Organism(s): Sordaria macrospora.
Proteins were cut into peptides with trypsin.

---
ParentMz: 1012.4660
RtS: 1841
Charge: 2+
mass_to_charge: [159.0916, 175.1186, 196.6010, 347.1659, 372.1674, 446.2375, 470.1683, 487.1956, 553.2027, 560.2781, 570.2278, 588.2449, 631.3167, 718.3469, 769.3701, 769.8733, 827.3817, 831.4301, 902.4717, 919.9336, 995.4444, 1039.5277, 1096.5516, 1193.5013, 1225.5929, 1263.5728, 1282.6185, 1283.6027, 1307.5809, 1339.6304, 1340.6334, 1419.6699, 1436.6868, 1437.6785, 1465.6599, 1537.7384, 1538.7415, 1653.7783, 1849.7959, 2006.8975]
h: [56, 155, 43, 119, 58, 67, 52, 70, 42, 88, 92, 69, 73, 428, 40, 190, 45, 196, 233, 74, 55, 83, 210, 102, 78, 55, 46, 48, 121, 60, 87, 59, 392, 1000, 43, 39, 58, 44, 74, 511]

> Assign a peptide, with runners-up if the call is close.
WGQDTPGGEGHAISANVGDR (confident)

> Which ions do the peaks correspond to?
m/z 718.3469: y7
m/z 1436.6868: y15
m/z 902.4717: y9
m/z 1096.5516: y11
m/z 831.4301: y8
m/z 175.1186: y1
m/z 347.1659: y3
m/z 1193.5013: b12
m/z 570.2278: b5-H2O
m/z 560.2781: y5
m/z 1340.6334: y14 M+1
m/z 1039.5277: y10
m/z 1225.5929: y12
m/z 1849.7959: b19
m/z 631.3167: y6
m/z 487.1956: b4
m/z 588.2449: b5
m/z 446.2375: y4
m/z 1339.6304: y14
m/z 1419.6699: y15-NH3
m/z 372.1674: b3
m/z 1538.7415: y16 M+1
m/z 159.0916: immonium W
m/z 470.1683: b4-NH3
m/z 1282.6185: y13
m/z 769.3701: y16^2+
m/z 1537.7384: y16

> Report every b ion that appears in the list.
b3, b4, b5, b12 and b19.

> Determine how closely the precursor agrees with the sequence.
The theoretical value, m/z 1012.4645, yields a relative error of +1.5 ppm.

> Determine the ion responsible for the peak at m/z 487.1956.
Assignment for m/z 487.1956: b4, i.e. the first 4 residues (WGQD), charge 1+.